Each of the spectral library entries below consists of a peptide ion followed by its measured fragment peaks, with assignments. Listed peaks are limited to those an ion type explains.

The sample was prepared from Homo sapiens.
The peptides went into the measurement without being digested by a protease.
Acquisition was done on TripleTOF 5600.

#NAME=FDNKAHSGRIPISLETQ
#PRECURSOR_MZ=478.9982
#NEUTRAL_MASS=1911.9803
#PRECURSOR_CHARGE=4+
    102.056/0.13 E immonium
    110.071/0.11 H immonium
    120.078/0.23 F immonium
    130.047/0.24 y1-NH3
    147.075/0.32 y1
    231.097/0.11 y2-NH3
    248.120/0.16 y2
    263.101/0.06 b2
    470.245/0.15 y13^3
    555.951/0.08 b15^3
    589.647/0.17 b16^3
    612.314/0.08 b11^2
    668.854/0.11 b12^2
    703.357/0.09 b13-H2O^2
    712.385/0.27 b13^2
    768.922/0.19 b14^2
    833.460/0.22 b15^2
    1013.520/0.11 b9
    1126.559/0.10 b10
    1336.699/0.12 b12
    1405.736/0.34 b13-H2O
    1423.751/0.15 b13
    1518.805/0.12 b14-H2O
    1536.865/0.33 b14
    1647.903/0.05 b15-H2O
    1665.867/1.00 b15
    1748.883/0.07 b16-H2O
    1765.877/0.08 y16
    1766.880/0.15 b16
Estimated probability: 99%

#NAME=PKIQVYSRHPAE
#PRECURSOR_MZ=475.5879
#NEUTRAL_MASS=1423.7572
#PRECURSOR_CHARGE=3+
    110.074/0.37 H immonium
    136.076/0.20 Y immonium
    148.061/0.14 y1
    219.099/0.18 y2
    226.155/0.54 b2
    316.152/0.69 y3
    339.233/0.20 b3
    535.258/0.14 y9-NH3^2
    544.255/0.16 internal YSRH
    555.317/1.00 b9^2
    566.360/0.13 b5
    600.309/0.29 y10^2
    639.358/0.23 b11^2
    664.361/0.28 y11^2
    696.339/0.51 y6
    859.414/0.62 y7
    958.468/0.30 y8
    1068.494/0.28 y9-H2O
    1086.537/0.37 y9
Estimated probability: 99%